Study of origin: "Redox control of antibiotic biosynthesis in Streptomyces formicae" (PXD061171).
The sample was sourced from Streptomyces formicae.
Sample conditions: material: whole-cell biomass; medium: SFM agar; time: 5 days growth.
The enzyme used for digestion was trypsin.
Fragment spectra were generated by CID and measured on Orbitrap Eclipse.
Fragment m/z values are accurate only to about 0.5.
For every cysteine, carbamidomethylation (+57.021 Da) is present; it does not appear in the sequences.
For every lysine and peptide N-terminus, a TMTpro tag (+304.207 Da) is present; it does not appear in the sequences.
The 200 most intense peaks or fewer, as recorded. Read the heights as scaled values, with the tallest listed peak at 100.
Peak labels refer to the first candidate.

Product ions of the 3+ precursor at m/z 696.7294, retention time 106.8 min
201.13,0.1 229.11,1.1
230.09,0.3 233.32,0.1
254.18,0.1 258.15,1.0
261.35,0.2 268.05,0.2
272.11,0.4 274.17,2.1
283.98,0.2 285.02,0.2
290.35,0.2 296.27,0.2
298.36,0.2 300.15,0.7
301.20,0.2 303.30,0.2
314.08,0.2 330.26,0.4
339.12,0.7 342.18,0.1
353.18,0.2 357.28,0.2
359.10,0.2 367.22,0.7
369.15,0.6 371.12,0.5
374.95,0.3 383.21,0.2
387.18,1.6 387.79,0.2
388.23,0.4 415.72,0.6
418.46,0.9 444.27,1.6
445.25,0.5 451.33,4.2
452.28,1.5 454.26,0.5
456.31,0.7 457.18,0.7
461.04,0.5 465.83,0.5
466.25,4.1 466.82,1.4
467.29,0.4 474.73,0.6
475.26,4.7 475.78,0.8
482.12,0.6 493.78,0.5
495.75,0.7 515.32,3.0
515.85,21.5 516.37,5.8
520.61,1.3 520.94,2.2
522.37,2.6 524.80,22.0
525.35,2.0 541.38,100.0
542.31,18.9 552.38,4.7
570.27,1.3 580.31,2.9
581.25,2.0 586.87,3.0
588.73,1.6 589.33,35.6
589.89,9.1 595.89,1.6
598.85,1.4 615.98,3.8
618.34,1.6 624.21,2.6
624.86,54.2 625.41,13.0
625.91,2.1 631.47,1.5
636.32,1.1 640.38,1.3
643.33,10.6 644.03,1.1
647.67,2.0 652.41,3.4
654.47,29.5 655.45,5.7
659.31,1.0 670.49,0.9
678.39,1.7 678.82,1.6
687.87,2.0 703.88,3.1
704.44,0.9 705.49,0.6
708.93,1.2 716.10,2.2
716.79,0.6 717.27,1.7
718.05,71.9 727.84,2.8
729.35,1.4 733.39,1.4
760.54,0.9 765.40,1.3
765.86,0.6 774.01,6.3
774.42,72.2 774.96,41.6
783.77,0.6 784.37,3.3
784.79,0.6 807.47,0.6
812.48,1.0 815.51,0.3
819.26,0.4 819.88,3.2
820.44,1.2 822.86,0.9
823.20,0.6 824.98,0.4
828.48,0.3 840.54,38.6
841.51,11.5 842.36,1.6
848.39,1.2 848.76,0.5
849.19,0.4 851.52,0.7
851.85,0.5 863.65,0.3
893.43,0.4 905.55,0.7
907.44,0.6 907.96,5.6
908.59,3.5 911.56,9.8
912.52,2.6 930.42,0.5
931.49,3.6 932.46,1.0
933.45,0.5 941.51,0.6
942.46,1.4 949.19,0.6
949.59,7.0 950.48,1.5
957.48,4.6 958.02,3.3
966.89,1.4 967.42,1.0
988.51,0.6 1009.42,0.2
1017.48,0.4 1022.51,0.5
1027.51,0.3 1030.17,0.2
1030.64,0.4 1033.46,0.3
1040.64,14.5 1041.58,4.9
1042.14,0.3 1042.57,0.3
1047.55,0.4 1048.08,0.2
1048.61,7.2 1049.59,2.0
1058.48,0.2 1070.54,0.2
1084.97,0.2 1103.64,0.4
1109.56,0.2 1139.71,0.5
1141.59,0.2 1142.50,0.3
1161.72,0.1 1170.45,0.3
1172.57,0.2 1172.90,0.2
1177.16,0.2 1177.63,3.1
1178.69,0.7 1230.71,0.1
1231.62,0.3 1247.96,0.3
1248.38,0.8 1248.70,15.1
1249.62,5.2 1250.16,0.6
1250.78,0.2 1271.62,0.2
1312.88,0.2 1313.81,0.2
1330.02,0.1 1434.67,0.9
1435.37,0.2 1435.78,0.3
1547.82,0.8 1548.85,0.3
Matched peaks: [(274.17, "y2"), (541.38, "y5"), (654.47, "y6"), (840.54, "y7"), (911.56, "y8"), (1040.64, "y9"), (520.94, "y9++"), (949.59, "b6"), (1048.61, "b7"), (524.80, "b7++"), (1177.63, "b8"), (589.33, "b8++"), (1248.70, "b9"), (624.86, "b9++"), (718.05, "b10++"), (774.42, "b11++"), (907.96, "b14++"), (957.48, "b15++"), (931.49, "b6-H2O"), (515.85, "b7-H2O++"), (580.31, "b8-H2O++"), (615.98, "b9-H2O++"), (542.31, "y5 13C"), (655.45, "y6 13C"), (841.51, "y7 13C"), (912.52, "y8 13C"), (932.46, "b6-H2O 13C"), (950.48, "b6 13C"), (1041.58, "y9 13C"), (1049.59, "b7 13C"), (1178.69, "b8 13C"), (1249.62, "b9 13C")]
Possible sequences:
#1 LSLDDTVEAWLPGLVR (0.99)
Mass error: +3.6 ppm; Taxon: Streptomyces formicae